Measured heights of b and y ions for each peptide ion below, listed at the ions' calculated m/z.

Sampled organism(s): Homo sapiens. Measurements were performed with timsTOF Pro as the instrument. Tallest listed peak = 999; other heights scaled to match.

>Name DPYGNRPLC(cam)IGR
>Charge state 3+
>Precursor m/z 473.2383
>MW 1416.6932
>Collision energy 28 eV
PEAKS
232.140 180 [y2]
345.224 138 [y3]
352.162 210 [b6++]
358.200 244 [y6++]
376.150 261 [b3]
436.250 323 [y7++]
493.272 182 [y8++]
505.255 525 [y4]
521.782 999 [y9++]
603.314 918 [y10++]
618.339 157 [y5]
651.840 180 [y11++]
703.316 28 [b6]
715.392 427 [y6]
800.369 152 [b7]
913.453 157 [b8]

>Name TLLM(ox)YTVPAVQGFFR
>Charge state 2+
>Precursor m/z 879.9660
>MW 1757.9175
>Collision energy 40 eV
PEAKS
215.139 999 [b2]
328.223 302 [b3]
469.256 333 [y3]
475.258 401 [b4]
526.277 278 [y4]
638.322 419 [b5]
654.336 259 [y5]
739.370 314 [b6]
753.404 401 [y6]
824.441 265 [y7]
838.438 308 [b7]
921.494 740 [y8]
1020.562 62 [y9]
1121.610 395 [y10]
1284.674 253 [y11]
1431.709 240 [y12]

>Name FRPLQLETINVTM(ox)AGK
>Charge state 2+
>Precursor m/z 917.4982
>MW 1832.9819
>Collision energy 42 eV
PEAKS
204.134 500 [y2]
275.171 579 [y3]
304.177 999 [b2]
422.207 261 [y4]
514.314 590 [b4]
523.254 590 [y5]
622.323 307 [y6]
642.372 749 [b5]
736.366 942 [y7]
755.456 238 [b6]
849.450 477 [y8]
884.499 465 [b7]
950.498 261 [y9]
985.547 522 [b8]
1098.631 749 [b9]
1212.674 511 [b10]
1311.742 386 [b11]
1320.683 590 [y12]
1412.790 579 [b12]

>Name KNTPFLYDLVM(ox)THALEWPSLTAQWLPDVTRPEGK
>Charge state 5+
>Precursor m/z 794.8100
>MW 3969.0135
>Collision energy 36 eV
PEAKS
344.193 372 [b3]
393.727 494 [y7++]
430.230 362 [y4]
441.246 296 [b4]
499.767 790 [y9++]
556.309 999 [y10++]
586.331 270 [y5]
588.314 61 [b5]
596.324 316 [b10++]
649.349 474 [y11++]
687.378 275 [y6]
701.398 219 [b6]
713.378 235 [y12++]
720.366 449 [b12++]
748.896 245 [y13++]
786.447 336 [y7]
788.895 321 [b13++]
799.420 224 [y14++]
824.414 311 [b14++]
855.962 382 [y15++]
864.461 148 [b7]
880.956 168 [b15++]
899.478 331 [y16++]
901.474 316 [y8]
945.477 617 [b16++]
948.005 168 [y17++]
979.488 51 [b8]
998.527 367 [y9]
1038.517 556 [b17++]
1041.044 301 [y18++]
1087.043 51 [b18++]
1111.611 285 [y10]
1130.559 61 [b19++]
1187.101 66 [b20++]
1191.641 189 [b10]
1273.143 158 [b22++]
1338.676 387 [b11]
1496.786 143 [y13]

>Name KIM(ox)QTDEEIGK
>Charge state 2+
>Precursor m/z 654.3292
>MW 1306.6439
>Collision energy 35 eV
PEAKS
389.222 349 [b3]
446.261 397 [y4]
575.304 999 [y5]
791.378 710 [y7]
991.440 554 [b8]
1179.556 722 [y10]